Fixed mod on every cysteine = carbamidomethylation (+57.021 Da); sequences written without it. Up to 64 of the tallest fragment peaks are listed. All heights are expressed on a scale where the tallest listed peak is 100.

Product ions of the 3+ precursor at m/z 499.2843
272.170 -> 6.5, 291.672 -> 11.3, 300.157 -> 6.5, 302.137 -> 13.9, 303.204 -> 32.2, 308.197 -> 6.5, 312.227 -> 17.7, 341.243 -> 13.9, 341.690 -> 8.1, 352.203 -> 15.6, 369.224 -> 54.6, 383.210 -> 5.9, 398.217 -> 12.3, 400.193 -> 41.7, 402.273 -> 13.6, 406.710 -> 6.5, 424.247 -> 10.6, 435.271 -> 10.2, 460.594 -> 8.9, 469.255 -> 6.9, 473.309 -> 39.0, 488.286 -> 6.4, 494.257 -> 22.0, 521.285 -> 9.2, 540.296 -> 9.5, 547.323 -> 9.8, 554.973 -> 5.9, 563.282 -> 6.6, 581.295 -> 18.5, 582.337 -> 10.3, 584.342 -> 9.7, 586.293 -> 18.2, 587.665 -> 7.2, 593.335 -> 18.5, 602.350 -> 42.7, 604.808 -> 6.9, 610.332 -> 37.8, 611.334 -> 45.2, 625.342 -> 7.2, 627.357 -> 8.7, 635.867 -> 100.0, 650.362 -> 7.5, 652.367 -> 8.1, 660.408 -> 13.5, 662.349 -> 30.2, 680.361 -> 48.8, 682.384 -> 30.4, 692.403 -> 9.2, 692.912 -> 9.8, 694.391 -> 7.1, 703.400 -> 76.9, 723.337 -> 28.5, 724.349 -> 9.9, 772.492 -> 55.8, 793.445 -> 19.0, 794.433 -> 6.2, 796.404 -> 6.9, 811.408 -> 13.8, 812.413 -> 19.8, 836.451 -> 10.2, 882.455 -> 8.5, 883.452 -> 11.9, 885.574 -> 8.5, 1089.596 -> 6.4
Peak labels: 303.204 [y3 +VGK] | 402.273 [y4 +V] | 473.309 [y5 +A] | 602.350 [y6 +E] | 703.400 [y7 +T] | 352.203 [y7^2] | 650.362 [y13^2] | 593.335 [b6] | 680.361 [b7 +S] | 793.445 [b8 +I] | 584.342 [y6-H2O] | 662.349 [b7-H2O] | 652.367 [a7] | 300.157 [int(LGE)] | 302.137 [int(TEA)] | 308.197 [int(PPL)] | 581.295 [int(PPLGES)]
Hits:
* VPPLGESITEAVVGK: very high
Chemical formula: C67H114N16O22 | Bond coverage: 8 of 14 | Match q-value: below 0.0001 | Measured neutral mass: 1494.831 Da | Stretches of unproven order: V1-P2, P3-E6, V13-K15
Further peaks fit a co-eluting peptide: HLFAAAAEALEPPR [z=3] - 272.170 [y2] | 369.224 [y3] | 398.217 [b3] | 469.255 [b4] | 540.296 [b5] | 611.334 [b6] | 682.384 [y6] | 811.408 [b8]

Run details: In terms of species, the sample is from Myxococcus xanthus. Conditions of this sample: material: cells; treatment: biotin 100 µM and cephalexin 35 µg/ml; time: 4 h; medium: 1% CTT liquid medium; extract: streptavidin enrichment of biotinylated proteins, on-bead tryptic digest. The enzyme used for digestion was trypsin. Which instrument and fragmentation? Orbitrap Exploris 480 and HCD.